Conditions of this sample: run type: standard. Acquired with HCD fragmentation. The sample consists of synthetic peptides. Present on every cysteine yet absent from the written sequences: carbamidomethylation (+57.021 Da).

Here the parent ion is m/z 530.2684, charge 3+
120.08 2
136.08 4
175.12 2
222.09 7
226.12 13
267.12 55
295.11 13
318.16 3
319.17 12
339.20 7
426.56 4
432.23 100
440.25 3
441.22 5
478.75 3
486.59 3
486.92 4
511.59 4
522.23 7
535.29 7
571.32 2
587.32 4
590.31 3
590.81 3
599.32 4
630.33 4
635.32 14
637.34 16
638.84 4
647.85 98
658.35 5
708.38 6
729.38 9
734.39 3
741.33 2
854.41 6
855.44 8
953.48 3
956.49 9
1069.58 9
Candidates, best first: {"MYPQLTFAPVHER": 0.99}
Formula: C73H109N19O19S
Mass error: -2.1 ppm
Matched intensity: 88%
Neutral mass: 1587.783 Da
Annotation:
- 175.12: y1
- 441.22: y3
- 637.34: y5
- 319.17: y5^2
- 708.38: y6
- 855.44: y7
- 956.49: y8
- 478.75: y8^2
- 1069.58: y9
- 535.29: y9^2
- 599.32: y10^2
- 647.85: y11^2
- 432.23: y11^3
- 729.38: y12^2
- 486.59: y12^3
- 295.11: b2
- 590.31: y10-H2O^2
- 590.81: y10-NH3^2
- 638.84: y11-H2O^2
- 267.12: a2
- 226.12: internal PQ
- 339.20: internal PQL
- 440.25: internal PQLT
- 587.32: internal PQLTF
- 658.35: internal PQLTFA
- 120.08: imm F
- 136.08: imm Y
- 486.92: y12^3 isotope